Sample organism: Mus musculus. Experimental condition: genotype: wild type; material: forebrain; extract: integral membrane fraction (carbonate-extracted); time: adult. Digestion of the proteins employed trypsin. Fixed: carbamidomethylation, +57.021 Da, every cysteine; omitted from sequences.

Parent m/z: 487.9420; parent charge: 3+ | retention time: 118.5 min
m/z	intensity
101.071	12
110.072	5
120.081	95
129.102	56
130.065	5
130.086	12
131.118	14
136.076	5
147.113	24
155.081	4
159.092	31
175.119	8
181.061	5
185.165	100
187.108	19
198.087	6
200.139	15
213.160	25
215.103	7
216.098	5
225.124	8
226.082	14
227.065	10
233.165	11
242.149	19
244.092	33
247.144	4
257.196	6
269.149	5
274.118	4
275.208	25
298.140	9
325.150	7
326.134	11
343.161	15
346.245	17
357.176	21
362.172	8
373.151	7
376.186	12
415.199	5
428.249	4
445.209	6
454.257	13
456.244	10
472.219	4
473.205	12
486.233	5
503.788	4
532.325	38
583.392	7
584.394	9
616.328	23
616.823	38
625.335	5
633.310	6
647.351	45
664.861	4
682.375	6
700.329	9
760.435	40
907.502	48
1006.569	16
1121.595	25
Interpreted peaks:
- immonium Q, 101.071
- immonium F, 120.081
- y1-H2O, 129.102
- y1-NH3, 130.086
- y1, 147.113
- immonium W, 159.092
- a2, 185.165
- DV-CO internal, 187.108
- AK internal, 200.139
- b2, 213.160
- DV internal, 215.103
- QD-CO internal, 216.098
- LQ internal, 242.149
- QD internal, 244.092
- VF internal, 247.144
- y2-H2O, 257.196
- y2, 275.208
- QDV internal, 343.161
- y3, 346.245
- LQD internal, 357.176
- DVF internal, 362.172
- DWA internal, 373.151
- FLD internal, 376.186
- LDW internal, 415.199
- a4, 428.249
- y7 2+, 454.257
- b4, 456.244
- LDWA internal, 486.233
- y8 2+, 503.788
- y4, 532.325
- y10-H2O 2+, 616.328
- y10-NH3 2+, 616.823
- y10 2+, 625.335
- y5, 647.351
- y6, 760.435
- y7, 907.502
- y8, 1006.569
- y9, 1121.595
Peptide call: VLQDVFLDWAKK (confidence 99%)
Mods: none
Theoretical neutral mass: 1460.8028 Da
Precursor error: +1.0 ppm
Protein: Cholesterol 24-hydroxylase (Cyp46a1, Q9WVK8)
Precursor neutral mass: 1460.804 Da
Order taken from the database: V1-L2